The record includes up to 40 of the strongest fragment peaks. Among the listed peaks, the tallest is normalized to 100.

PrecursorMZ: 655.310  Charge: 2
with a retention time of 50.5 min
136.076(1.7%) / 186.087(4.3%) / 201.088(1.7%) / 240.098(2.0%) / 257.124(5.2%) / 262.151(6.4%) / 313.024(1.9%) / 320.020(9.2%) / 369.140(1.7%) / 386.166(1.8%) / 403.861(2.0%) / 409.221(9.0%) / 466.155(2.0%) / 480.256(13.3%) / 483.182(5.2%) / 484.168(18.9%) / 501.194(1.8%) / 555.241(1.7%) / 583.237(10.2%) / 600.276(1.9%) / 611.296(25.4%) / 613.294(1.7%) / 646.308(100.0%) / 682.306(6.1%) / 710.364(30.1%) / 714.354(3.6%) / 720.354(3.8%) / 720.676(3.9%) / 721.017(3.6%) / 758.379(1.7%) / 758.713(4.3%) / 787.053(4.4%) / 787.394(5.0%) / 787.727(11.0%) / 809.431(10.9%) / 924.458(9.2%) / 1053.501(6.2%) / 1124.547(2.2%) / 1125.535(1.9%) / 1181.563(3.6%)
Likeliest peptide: QGAEDVVMAFSR
Estimated probability: 90%
Not ruled out: none close
Formula: C55H88N16O19S; Theoretical neutral mass: 1308.6132 Da
Fragment ions: {"646.308": "precursor-H2O++", "710.364": "y6", "611.296": "y5", "484.168": "b5-NH3", "480.256": "y4", "809.431": "y7", "583.237": "b6-NH3", "924.458": "y8", "409.221": "y3", "262.151": "y2", "1053.501": "y9", "682.306": "b7-NH3", "483.182": "b5-H2O", "257.124": "b3", "186.087": "b2", "1181.563": "y11", "1124.547": "y10", "240.098": "b3-NH3", "501.194": "b5", "386.166": "b4", "369.140": "b4-NH3", "201.088": "internal-AE"}

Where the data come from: Organism: Homo sapiens. Fragmentation was done with HCD.